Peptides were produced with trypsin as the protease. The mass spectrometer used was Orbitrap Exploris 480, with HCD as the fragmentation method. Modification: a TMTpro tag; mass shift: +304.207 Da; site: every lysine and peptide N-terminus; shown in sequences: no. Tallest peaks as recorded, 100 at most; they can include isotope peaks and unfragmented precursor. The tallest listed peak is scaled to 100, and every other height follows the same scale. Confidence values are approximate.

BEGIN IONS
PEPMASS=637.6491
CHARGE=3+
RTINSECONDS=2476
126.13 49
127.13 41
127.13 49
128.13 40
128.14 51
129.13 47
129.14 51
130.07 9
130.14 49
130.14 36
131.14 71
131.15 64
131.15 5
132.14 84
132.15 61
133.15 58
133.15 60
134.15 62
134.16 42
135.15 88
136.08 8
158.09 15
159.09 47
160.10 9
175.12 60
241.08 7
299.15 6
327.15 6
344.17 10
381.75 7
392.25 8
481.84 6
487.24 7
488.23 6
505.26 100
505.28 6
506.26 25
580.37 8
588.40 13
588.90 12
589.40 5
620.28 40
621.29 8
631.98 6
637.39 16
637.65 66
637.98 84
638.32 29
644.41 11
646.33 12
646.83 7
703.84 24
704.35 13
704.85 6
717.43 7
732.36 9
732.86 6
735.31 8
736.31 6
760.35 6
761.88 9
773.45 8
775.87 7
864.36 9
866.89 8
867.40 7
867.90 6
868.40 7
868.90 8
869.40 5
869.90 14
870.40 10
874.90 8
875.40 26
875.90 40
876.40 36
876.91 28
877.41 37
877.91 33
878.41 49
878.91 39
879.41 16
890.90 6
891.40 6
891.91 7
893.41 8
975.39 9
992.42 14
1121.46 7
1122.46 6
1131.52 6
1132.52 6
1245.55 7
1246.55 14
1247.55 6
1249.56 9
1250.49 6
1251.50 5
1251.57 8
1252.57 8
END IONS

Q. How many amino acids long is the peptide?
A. Its length is 13 residues.

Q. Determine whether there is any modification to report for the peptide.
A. No, there is none to report.

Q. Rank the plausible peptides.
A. SLREEQEDDGSWR (99%)

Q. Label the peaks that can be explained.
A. 175.12 [y1]; 505.26 [y4]; 620.28 [y5]; 735.31 [y6]; 864.36 [y7]; 992.42 [y8]; 1121.46 [y9]; 1250.49 [y10]; 760.35 [y12^2]; 392.25 [b1]; 646.33 [b8^2]; 703.84 [b9^2]; 732.36 [b10^2]; 775.87 [b11^2]; 158.09 [y1-17]; 344.17 [y2-17]; 487.24 [y4-18]; 488.23 [y4-17]; 975.39 [y8-17]; 644.41 [b3-17]; 773.45 [b4-17]; 631.98 [precursor-17^3]; 637.65 [precursor^3]; 159.09 [immonium W]; 126.13 [reporter ion]; 127.13 [reporter ion]; 127.13 [reporter ion]; 128.13 [reporter ion]; 128.14 [reporter ion]; 129.13 [reporter ion]; 129.14 [reporter ion]; 130.14 [reporter ion]; 130.14 [reporter ion]; 131.14 [reporter ion]; 131.15 [reporter ion]; 131.15 [reporter ion]; 132.14 [reporter ion]; 132.15 [reporter ion]; 133.15 [reporter ion]; 133.15 [reporter ion]; 134.15 [reporter ion]; 134.16 [reporter ion]; 135.15 [reporter ion]; 160.10 [immonium W M+1]; 506.26 [y4 M+1]; 621.29 [y5 M+1]; 637.98 [precursor^3 M+1]; 638.32 [precursor^3 M+2]; 646.83 [b8^2 M+1]; 704.35 [b9^2 M+1]; 704.85 [b9^2 M+2]; 732.86 [b10^2 M+1]; 736.31 [y6 M+1]; 1122.46 [y9 M+1]; 1251.50 [y10 M+1]

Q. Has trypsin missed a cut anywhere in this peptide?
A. 1 found, after R3.

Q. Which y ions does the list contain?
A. y1, y4, y5, y6, y7, y8, y9, y10 and y12.